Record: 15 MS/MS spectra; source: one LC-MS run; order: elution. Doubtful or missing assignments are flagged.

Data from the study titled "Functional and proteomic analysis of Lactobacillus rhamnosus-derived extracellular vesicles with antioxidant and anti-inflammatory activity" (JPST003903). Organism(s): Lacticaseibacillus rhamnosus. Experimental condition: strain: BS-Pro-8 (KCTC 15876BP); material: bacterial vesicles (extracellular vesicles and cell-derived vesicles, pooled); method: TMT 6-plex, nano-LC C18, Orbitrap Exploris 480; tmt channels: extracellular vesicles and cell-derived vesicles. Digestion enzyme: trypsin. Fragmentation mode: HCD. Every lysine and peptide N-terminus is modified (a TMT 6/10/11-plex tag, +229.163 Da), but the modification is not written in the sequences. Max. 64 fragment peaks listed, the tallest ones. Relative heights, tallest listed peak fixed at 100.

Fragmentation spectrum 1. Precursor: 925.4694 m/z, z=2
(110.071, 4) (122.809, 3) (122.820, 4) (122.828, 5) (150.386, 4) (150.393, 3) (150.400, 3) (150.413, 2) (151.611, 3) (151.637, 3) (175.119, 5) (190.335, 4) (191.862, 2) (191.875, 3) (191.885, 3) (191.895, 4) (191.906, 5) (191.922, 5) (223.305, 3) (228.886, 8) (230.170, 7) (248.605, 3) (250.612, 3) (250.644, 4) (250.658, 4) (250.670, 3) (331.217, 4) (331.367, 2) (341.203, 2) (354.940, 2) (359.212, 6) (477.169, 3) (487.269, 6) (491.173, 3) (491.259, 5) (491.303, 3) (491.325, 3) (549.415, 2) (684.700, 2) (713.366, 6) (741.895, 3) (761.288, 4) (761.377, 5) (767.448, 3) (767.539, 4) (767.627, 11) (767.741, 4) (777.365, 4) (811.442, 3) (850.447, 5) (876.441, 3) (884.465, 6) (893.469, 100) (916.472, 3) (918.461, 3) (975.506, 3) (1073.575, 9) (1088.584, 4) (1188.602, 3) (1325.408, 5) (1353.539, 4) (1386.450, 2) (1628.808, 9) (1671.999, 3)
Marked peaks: 175.119 -> y1; 811.442 -> y7; 1073.575 -> y9; 1188.602 -> y10; 359.212 -> b1; 777.365 -> b5; 713.366 -> b5-CH4SO; 1088.584 -> b8-CH4SO; 331.217 -> a1; 893.469 -> prec-CH4SO++; 916.472 -> prec-H2O++; 110.071 -> imm(H); 230.170 -> tag ion
Putative peptide: EM(+15.99)GVDYVIIGHSER
P(correct): 0.90

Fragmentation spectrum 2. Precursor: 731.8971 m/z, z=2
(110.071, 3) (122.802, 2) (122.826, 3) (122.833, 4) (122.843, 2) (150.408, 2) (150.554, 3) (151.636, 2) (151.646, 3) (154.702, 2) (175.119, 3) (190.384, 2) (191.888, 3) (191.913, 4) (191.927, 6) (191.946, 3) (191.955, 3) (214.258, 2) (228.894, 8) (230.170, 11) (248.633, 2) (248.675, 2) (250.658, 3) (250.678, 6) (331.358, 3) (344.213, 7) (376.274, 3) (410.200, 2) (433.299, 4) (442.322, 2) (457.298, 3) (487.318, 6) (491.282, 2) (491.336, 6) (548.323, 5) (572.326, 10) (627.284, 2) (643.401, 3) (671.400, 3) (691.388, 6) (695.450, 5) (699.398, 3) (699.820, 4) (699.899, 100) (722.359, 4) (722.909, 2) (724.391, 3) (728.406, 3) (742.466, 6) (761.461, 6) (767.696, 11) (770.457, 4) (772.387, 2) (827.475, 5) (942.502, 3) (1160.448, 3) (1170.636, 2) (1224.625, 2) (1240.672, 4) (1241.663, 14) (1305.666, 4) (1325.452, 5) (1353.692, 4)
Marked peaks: 175.119 -> y1; 344.213 -> b1; 457.298 -> b2; 572.326 -> b3; 671.400 -> b4; 770.457 -> b5; 728.406 -> y7-CH4SO; 827.475 -> y8-CH4SO; 942.502 -> y9-CH4SO; 643.401 -> a4; 742.466 -> a5; 699.899 -> prec-CH4SO++; 230.170 -> tag ion
Putative peptide: NLDVVM(+15.99)GLSNR
P(correct): 0.90

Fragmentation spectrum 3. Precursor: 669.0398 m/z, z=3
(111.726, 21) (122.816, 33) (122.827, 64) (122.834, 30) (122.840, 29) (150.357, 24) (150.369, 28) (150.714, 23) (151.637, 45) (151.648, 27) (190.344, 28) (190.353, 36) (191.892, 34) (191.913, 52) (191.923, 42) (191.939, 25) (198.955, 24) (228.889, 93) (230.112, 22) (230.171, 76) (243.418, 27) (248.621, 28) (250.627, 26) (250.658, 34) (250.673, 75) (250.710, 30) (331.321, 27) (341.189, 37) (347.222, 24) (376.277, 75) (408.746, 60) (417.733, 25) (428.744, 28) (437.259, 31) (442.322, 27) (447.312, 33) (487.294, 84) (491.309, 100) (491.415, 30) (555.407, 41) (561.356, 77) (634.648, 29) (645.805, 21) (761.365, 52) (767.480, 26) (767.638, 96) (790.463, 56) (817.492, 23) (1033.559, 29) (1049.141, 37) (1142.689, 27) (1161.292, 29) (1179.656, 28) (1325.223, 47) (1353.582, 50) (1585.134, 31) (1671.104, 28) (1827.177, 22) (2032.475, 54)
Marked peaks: 376.277 -> y1; 447.312 -> y2; 561.356 -> y3; 790.463 -> y5; 442.322 -> b2; 555.407 -> b3; 230.171 -> tag ion
Putative peptide: IVLNM(+15.99)GVGDATQNAK
P(correct): 0.90

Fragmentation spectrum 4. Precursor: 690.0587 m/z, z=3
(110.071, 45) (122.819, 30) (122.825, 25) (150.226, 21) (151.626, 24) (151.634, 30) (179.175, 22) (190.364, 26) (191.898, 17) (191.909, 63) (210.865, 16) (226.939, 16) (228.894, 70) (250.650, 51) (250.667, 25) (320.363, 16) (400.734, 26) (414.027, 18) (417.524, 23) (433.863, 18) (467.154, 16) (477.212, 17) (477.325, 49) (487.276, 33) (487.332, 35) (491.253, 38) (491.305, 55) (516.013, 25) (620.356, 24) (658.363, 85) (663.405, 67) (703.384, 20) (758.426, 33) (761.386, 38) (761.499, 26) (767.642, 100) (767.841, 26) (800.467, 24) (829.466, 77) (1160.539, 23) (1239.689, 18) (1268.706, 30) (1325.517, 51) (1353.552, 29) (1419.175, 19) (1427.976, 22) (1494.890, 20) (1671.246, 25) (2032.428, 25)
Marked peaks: 477.325 -> y2; 663.405 -> y3; 800.467 -> y4; 400.734 -> y4++; 620.356 -> y9++; 758.426 -> b6; 829.466 -> b7; 1268.706 -> b12; 703.384 -> b13++; 110.071 -> imm(H)
Putative peptide: ELGSAAAPTAGLHWTK
P(correct): 0.90

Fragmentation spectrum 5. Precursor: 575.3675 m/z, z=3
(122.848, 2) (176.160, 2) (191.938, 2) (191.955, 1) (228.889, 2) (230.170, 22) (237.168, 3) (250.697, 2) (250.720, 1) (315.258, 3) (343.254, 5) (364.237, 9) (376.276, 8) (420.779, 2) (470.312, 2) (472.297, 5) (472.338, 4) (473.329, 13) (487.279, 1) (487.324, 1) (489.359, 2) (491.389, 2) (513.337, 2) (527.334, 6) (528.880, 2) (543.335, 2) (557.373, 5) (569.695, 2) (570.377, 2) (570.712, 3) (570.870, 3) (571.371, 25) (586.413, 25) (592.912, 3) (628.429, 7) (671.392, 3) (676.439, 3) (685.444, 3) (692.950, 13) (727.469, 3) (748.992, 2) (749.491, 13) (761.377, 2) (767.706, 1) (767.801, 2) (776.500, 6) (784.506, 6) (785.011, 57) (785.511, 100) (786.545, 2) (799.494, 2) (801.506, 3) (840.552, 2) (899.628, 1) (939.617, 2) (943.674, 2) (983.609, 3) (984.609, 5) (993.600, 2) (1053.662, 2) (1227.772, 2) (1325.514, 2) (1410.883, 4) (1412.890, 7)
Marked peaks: 376.276 -> y1; 473.329 -> y2; 237.168 -> y2++; 727.469 -> b4; 364.237 -> b4++; 840.552 -> b5; 420.779 -> b5++; 939.617 -> b6; 470.312 -> b6++; 1053.662 -> b7; 527.334 -> b7++; 569.695 -> prec-NH3+++; 230.170 -> tag ion
Putative peptide: RLIDIVNPTPK
P(correct): 0.85

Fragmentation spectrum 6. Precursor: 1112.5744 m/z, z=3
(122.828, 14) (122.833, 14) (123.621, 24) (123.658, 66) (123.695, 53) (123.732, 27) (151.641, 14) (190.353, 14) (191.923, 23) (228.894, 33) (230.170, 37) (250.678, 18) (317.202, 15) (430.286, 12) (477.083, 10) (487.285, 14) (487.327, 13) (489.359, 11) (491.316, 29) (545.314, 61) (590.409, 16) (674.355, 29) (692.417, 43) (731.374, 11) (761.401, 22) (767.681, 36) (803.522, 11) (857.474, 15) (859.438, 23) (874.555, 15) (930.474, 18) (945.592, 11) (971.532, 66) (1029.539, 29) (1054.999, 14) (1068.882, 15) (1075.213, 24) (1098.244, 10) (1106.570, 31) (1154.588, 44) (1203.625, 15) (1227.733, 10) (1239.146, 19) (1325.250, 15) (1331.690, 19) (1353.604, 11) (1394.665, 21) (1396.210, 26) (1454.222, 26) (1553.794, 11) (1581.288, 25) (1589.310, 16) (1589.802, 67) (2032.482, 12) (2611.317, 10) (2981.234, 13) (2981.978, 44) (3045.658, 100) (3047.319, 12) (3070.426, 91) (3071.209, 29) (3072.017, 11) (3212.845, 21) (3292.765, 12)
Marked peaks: 489.359 -> y2; 590.409 -> y3; 803.522 -> y5; 874.555 -> y6; 945.592 -> y7; 1227.733 -> y10; 692.417 -> y11++; 857.474 -> y14++; 971.532 -> y16++; 1203.625 -> y20++; 1239.146 -> y21++; 1331.690 -> y23++; 1396.210 -> y24++; 317.202 -> b1; 430.286 -> b2; 545.314 -> b3; 674.355 -> b4; 731.374 -> b5; 859.438 -> b6; 930.474 -> b7; 1029.539 -> b8; 1394.665 -> b11; 1054.999 -> b17++; 1106.570 -> prec-H2O+++; 230.170 -> tag ion
Putative peptide: SLDEGQAVSYDVEQSDRGPQAANVTKL
P(correct): 0.99

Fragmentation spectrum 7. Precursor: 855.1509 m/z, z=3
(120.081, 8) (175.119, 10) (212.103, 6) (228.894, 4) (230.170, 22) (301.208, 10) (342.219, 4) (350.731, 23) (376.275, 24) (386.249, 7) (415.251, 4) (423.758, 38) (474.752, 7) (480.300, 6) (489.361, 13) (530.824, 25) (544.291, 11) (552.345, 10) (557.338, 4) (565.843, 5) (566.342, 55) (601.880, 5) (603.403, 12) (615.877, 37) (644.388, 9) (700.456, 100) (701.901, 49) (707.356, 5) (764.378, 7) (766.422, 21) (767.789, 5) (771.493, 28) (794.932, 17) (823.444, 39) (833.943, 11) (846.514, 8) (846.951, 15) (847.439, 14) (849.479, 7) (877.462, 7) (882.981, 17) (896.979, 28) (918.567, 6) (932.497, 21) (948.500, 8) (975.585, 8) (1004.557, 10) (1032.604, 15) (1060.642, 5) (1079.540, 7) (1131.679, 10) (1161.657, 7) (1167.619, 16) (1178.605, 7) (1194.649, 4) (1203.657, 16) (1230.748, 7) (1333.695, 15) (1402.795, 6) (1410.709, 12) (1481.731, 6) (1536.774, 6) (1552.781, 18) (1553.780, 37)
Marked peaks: 376.275 -> y1; 489.361 -> y2; 603.403 -> y3; 700.456 -> y4; 350.731 -> y4++; 771.493 -> y5; 386.249 -> y5++; 918.567 -> y6; 975.585 -> y7; 1032.604 -> y8; 1161.657 -> y9; 1333.695 -> y11; 846.514 -> b4; 423.758 -> b4++; 480.300 -> b5++; 1060.642 -> b6; 530.824 -> b6++; 1131.679 -> b7; 566.342 -> b7++; 1230.748 -> b8; 615.877 -> b8++; 644.388 -> b9++; 1402.795 -> b10; 701.901 -> b10++; 766.422 -> b11++; 794.932 -> b12++; 823.444 -> b13++; 896.979 -> b14++; 932.497 -> b15++; 342.219 -> y4-NH3++; 557.338 -> b7-H2O++; 849.479 -> prec-NH3+++; 212.103 -> internal PN; 120.081 -> imm(F); 230.170 -> tag ion
Putative peptide: SKGDITAVGDEGGFAPNLK
P(correct): 0.99
Further peaks fit a co-eluting peptide: ANEYGIAMVTTGVR, 2+, precursor 855.96. Ions: 175.119 -> y1; 415.251 -> b2; 544.291 -> b3; 707.356 -> b4; 764.378 -> b5; 877.462 -> b6; 948.500 -> b7; 1004.557 -> y10; 1079.540 -> b8; 1167.619 -> y11; 1178.605 -> b9; 1410.709 -> y13

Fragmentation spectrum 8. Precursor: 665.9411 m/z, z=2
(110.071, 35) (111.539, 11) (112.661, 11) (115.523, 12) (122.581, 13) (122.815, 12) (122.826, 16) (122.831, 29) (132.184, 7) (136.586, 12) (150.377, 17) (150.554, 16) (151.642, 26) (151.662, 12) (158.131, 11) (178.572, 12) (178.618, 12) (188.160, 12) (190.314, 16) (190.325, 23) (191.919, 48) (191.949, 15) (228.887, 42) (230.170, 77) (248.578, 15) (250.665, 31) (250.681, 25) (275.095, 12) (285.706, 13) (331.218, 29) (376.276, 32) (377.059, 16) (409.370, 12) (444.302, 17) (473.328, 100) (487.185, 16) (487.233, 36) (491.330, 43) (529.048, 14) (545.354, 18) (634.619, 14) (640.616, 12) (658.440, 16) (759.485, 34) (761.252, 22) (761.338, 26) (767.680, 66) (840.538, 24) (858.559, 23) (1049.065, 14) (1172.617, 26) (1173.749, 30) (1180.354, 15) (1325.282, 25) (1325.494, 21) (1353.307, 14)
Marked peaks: 376.276 -> y1; 473.328 -> y2; 331.218 -> b1; 444.302 -> b2; 545.354 -> b3; 658.440 -> b4; 759.485 -> b5; 858.559 -> b6; 840.538 -> b6-H2O; 230.170 -> tag ion
Putative peptide: TITLTVPK
P(correct): 0.99

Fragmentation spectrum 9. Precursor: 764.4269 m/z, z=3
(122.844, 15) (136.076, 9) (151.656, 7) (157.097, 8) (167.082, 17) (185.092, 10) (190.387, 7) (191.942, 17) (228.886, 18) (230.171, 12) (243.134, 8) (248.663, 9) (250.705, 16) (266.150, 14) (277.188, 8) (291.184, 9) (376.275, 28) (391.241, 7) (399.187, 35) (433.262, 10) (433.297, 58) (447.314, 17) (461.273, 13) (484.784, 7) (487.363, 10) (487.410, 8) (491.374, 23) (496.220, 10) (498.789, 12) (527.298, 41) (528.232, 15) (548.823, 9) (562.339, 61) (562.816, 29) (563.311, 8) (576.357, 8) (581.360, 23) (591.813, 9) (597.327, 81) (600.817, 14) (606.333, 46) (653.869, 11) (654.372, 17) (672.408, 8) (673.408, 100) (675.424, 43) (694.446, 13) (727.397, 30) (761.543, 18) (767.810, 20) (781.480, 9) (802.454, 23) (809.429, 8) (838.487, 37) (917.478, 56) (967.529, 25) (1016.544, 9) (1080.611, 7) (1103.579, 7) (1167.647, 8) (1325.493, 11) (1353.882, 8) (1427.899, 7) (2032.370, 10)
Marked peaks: 376.275 -> y1; 433.297 -> y2; 562.339 -> y3; 675.424 -> y4; 838.487 -> y5; 967.529 -> y6; 1080.611 -> y7; 1167.647 -> y8; 581.360 -> b3; 291.184 -> b3++; 694.446 -> b4; 781.480 -> b5; 391.241 -> b5++; 498.789 -> b8++; 527.298 -> b9++; 562.816 -> b10++; 606.333 -> b11++; 727.397 -> b13++; 461.273 -> b7-H2O++; 597.327 -> b11-H2O++; 653.869 -> b12-H2O++; 243.134 -> internal LE; 136.076 -> imm(Y); 230.171 -> tag ion; 654.372 -> b12-H2O++ 13C
Putative peptide: ITHISTGGGASLEYLEGK
P(correct): 0.99

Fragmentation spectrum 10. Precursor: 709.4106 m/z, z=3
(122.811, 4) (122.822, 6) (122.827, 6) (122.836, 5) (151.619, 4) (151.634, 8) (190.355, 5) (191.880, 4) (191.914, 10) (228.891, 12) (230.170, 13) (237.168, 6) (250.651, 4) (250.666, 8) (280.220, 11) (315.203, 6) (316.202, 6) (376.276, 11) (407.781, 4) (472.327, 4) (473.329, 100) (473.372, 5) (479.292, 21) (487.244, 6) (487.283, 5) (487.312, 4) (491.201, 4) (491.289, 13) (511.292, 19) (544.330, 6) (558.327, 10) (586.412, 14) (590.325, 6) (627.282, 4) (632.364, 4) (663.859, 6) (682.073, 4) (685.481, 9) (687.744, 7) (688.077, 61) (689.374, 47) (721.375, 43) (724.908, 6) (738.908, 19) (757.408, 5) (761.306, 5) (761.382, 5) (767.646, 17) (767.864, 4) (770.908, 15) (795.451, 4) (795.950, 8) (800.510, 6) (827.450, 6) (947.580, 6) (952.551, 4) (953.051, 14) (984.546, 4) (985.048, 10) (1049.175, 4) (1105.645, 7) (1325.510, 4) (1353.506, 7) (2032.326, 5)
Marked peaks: 376.276 -> y1; 473.329 -> y2; 237.168 -> y2++; 586.412 -> y3; 685.481 -> y4; 800.510 -> y5; 947.580 -> y6; 1105.645 -> y8; 511.292 -> b5++; 590.325 -> b7++; 663.859 -> b8++; 721.375 -> b9++; 770.908 -> b10++; 827.450 -> b11++; 688.077 -> prec-CH4SO+++; 230.170 -> tag ion
Putative peptide: KM(+15.99)ATDGTFDVLPK
P(correct): 0.99

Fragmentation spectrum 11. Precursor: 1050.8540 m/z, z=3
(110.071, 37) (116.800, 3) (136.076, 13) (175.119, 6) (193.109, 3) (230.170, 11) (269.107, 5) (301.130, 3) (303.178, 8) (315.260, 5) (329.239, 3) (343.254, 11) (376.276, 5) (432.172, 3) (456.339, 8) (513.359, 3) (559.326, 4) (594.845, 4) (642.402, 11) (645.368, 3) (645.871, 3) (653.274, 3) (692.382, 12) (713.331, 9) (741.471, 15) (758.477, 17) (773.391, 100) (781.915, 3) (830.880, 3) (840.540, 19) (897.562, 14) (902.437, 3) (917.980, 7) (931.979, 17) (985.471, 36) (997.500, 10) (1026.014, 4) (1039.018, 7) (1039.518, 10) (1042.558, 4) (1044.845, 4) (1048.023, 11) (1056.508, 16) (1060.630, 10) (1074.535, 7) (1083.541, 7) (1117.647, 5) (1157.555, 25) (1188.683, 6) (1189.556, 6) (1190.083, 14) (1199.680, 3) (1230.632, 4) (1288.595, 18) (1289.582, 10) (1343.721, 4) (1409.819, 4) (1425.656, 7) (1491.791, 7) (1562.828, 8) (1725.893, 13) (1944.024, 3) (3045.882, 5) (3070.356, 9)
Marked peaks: 175.119 -> y1; 773.391 -> y8; 985.471 -> y10; 1056.508 -> y11; 1157.555 -> y12; 1288.595 -> y13; 1425.656 -> y14; 713.331 -> y14++; 343.254 -> b1; 456.339 -> b2; 513.359 -> b3; 642.402 -> b4; 741.471 -> b5; 840.540 -> b6; 897.562 -> b7; 1060.630 -> b8; 1117.647 -> b9; 1188.683 -> b10; 1491.791 -> b13; 1562.828 -> b14; 1725.893 -> b15; 931.979 -> b16++; 997.500 -> b17++; 1048.023 -> b18++; 1083.541 -> b19++; 1039.018 -> b18-H2O++; 1074.535 -> b19-H2O++; 315.260 -> a1; 1044.845 -> prec-H2O+++; 269.107 -> internal HM; 301.130 -> internal YH; 432.172 -> internal YHM; 110.071 -> imm(H); 136.076 -> imm(Y); 230.170 -> tag ion; 1039.518 -> b18-H2O++ 13C
Putative peptide: ILGEVVGYGATSDAYHMTAPDPSGSQAAR
P(correct): 0.99
Further peaks fit a co-eluting peptide: VYAEPQAQNIPWVK, 2+, precursor 1051.10. Ions: 376.276 -> y1; 692.382 -> b4; 758.477 -> y4; 1230.632 -> b9; 1343.721 -> b10; 1409.819 -> y10

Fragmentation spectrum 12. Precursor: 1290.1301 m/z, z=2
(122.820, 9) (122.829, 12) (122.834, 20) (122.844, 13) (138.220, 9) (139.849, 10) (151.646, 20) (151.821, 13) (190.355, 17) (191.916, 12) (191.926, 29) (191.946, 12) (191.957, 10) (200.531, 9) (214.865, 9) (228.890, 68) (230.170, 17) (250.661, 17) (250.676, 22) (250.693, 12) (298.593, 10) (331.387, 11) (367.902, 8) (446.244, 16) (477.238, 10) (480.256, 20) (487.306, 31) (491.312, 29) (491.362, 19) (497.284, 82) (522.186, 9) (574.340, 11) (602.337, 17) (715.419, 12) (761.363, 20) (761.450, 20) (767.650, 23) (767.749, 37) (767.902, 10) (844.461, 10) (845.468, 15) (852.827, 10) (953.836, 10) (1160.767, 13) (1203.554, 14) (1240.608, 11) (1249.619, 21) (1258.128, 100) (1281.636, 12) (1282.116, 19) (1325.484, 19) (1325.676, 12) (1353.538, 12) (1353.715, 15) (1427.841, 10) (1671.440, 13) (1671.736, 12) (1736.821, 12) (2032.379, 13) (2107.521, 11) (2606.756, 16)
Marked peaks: 497.284 -> y5; 1203.554 -> y11; 446.244 -> b2; 602.337 -> b4; 715.419 -> b5; 844.461 -> b6; 480.256 -> y5-NH3; 574.340 -> a4; 1258.128 -> prec-CH4SO++; 230.170 -> tag ion
Putative peptide: ESGVLENTAM(+15.99)VFGQMNEPPGAR
P(correct): 0.85

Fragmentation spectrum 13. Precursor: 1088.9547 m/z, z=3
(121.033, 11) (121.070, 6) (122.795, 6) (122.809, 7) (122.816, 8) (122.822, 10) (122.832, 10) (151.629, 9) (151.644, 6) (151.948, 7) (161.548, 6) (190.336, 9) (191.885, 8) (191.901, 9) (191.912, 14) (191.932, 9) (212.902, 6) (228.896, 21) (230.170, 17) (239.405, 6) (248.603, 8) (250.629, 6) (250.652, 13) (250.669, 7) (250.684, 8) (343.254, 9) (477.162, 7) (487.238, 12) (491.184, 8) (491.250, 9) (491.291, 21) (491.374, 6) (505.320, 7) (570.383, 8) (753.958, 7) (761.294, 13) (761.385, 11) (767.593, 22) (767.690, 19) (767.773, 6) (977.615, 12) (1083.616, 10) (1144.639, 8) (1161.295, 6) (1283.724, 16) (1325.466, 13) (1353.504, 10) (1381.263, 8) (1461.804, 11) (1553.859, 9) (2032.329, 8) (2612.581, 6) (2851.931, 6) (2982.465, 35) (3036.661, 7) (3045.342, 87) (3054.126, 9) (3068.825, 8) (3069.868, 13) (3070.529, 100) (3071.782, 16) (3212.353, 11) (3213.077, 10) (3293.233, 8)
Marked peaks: 505.320 -> y2; 977.615 -> y4; 753.958 -> y7++; 1283.724 -> y18++; 1461.804 -> y21++; 343.254 -> b1; 570.383 -> b3; 1144.639 -> b18++; 230.170 -> tag ion
Putative peptide: IINEPTASALAYGLDKGDKDEK
P(correct): 0.90

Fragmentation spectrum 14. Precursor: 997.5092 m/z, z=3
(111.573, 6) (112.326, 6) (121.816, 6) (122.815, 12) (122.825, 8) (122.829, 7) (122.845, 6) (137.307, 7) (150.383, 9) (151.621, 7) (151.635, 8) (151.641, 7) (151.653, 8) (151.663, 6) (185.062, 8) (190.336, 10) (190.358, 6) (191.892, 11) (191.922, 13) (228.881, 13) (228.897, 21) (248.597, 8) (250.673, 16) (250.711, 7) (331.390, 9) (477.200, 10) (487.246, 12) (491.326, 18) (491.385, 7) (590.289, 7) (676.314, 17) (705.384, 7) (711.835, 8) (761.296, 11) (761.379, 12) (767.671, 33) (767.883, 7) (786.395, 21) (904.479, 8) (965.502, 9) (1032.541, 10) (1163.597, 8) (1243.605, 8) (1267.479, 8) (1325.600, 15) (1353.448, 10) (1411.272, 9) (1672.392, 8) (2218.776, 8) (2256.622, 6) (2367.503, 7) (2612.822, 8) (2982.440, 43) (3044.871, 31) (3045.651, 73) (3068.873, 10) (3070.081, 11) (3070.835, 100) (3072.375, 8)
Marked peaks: 786.395 -> y7; 1243.605 -> y12; 705.384 -> b4; 904.479 -> b7; 1032.541 -> b8
Putative peptide: NM(+15.99)ITGAAQM(+15.99)DGAILVVAATDGPMPQTR
P(correct): 0.60

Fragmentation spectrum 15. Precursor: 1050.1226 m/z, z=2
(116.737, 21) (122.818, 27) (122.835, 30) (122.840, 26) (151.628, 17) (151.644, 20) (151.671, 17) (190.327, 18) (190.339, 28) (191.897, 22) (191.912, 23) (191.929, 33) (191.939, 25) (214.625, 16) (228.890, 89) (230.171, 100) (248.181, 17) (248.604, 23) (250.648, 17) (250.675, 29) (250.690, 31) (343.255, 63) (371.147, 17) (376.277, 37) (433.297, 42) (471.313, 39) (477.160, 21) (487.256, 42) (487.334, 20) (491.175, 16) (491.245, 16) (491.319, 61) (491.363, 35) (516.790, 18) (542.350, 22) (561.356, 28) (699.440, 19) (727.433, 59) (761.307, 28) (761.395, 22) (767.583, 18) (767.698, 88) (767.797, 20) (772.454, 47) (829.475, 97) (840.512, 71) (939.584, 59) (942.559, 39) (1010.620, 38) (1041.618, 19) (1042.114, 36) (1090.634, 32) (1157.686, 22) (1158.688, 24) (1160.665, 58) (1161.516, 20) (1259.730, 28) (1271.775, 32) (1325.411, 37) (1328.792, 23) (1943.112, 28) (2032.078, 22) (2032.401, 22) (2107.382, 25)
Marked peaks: 376.277 -> y1; 433.297 -> y2; 561.356 -> y4; 772.454 -> y6; 829.475 -> y7; 942.559 -> y8; 1160.665 -> y10; 1259.730 -> y11; 343.255 -> b1; 471.313 -> b2; 542.350 -> b3; 727.433 -> b5; 840.512 -> b6; 939.584 -> b7; 1010.620 -> b8; 1157.686 -> b9; 699.440 -> a5; 1041.618 -> prec-NH3++; 230.171 -> tag ion; 1042.114 -> prec-NH3++ 13C; 1158.688 -> b9 13C
Putative peptide: IQAGQLVAFLGPNGAGK
P(correct): 0.99